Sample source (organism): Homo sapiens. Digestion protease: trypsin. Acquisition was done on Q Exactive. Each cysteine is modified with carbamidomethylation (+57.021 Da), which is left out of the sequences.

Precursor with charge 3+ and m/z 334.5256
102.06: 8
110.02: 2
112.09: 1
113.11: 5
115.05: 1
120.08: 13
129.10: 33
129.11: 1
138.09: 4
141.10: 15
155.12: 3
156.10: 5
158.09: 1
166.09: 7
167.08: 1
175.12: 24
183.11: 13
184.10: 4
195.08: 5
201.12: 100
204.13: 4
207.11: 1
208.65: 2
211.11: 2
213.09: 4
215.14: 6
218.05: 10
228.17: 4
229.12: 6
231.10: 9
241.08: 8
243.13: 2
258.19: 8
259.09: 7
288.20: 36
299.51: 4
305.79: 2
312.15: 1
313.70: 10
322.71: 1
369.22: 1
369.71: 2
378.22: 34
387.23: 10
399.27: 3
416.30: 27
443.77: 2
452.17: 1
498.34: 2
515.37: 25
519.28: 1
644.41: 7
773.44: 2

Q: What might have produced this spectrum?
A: EVEDLKLR (confidence 98%)

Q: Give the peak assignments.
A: a2 (201.12), y2 (288.20), y6-H2O 2+ (378.22), y3 (416.30), y1 (175.12), y5-H2O 2+ (313.70), y6 2+ (387.23), a1 (102.06), y5 (644.41), b2 (229.12), y3-NH3 (399.27), b2-H2O (211.11), y3 2+ (208.65), y6 (773.44), y5 2+ (322.71), y1-NH3 (158.09), immonium R (129.11), immonium R-NH3 (112.09)